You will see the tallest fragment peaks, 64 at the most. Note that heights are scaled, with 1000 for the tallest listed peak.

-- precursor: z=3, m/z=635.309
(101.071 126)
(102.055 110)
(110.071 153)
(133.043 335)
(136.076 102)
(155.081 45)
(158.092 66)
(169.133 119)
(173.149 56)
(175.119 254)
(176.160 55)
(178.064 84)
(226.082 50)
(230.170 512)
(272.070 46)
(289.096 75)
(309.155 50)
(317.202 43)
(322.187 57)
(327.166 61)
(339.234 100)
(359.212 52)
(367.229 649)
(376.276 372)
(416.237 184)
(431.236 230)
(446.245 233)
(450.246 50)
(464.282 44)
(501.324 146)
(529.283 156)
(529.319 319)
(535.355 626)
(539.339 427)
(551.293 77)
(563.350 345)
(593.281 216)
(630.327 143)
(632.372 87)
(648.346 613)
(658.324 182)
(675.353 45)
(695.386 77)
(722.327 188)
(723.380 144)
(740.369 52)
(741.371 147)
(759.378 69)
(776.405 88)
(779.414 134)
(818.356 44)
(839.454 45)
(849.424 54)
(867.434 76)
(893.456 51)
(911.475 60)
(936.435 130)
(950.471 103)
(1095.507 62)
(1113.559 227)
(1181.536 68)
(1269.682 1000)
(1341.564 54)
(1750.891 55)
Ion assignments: [(175.119, "y1 +R"), (322.187, "y2 +F"), (450.246, "y3 +Q"), (551.293, "y4 +T"), (648.346, "y5 +P"), (776.405, "y6 +Q"), (936.435, "y7 +C[Carbamidomethyl]"), (1181.536, "y10 +SGT"), (1341.564, "y11 +C[Carbamidomethyl]"), (367.229, "b1 +[TMT6plex]-H"), (464.282, "b2 +P"), (563.350, "b3 +V"), (723.380, "b4 +C[Carbamidomethyl]"), (867.434, "b6 +SG"), (158.092, "y1-NH3"), (759.378, "y6-NH3"), (849.424, "b6-H2O"), (950.471, "b7-H2O"), (339.234, "a1"), (535.355, "a3"), (695.386, "a4"), (309.155, "int QPT-H2O"), (327.166, "int QPT"), (101.071, "imm. Q"), (110.071, "imm. H"), (133.043, "imm. C(cam)"), (230.170, "intact tag")]
Likeliest peptide: [TMT6plex]-HPVC[Carbamidomethyl]SGTC[Carbamidomethyl]QPTQFR
Assignment confidence: 0.99
Alternatives: n/a
Modifications: a TMT 6/10/11-plex tag on the N-terminus, carbamidomethylation on C4 and carbamidomethylation on C8 | Molecular formula: C77[13C]4H127N24[15N]O24S2 | Matched intensity: 47% | Backbone bonds with an ion: 12 of 13 | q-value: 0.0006 | Neutral mass: 1902.905 Da | Residues whose order the peaks leave open: S5-G6

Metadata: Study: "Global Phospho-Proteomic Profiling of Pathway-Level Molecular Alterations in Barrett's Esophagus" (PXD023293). organism=Homo sapiens. Digestion protease: trypsin. Acquired on Q Exactive HF-X. Multiply charged fragments may be listed at their singly charged m/z, since the data were charge-deconvoluted.